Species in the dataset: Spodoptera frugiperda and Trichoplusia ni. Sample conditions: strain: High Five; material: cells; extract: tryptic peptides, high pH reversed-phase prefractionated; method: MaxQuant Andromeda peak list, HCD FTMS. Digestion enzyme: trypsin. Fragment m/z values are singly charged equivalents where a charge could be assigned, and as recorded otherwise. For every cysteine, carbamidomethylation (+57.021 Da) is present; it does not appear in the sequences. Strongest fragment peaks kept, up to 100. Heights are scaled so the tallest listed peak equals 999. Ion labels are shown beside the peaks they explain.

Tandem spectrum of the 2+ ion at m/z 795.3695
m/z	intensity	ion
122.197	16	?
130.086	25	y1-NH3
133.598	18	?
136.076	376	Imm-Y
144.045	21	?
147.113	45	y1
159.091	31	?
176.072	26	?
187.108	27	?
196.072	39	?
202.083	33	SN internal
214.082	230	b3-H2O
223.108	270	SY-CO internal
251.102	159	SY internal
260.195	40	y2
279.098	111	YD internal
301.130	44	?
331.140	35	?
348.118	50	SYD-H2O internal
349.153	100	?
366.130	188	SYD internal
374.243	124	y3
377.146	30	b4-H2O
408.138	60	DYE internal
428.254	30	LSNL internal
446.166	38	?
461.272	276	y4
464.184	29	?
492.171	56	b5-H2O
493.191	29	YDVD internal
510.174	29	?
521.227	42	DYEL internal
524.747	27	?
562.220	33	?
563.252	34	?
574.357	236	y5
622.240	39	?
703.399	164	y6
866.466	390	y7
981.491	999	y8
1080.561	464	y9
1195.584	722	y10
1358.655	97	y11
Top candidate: GSSYDVDYELSNLK
Certainty: 99%
Next best: none close
Mass error: -0.8 ppm; Intensity explained: 90%; Protein: Facilitated trehalose transporter Tret1-2 homolog isoform X1 (LOC113497880, A0A7E5VZC9); Species: Trichoplusia ni; Precursor neutral mass: 1588.724 Da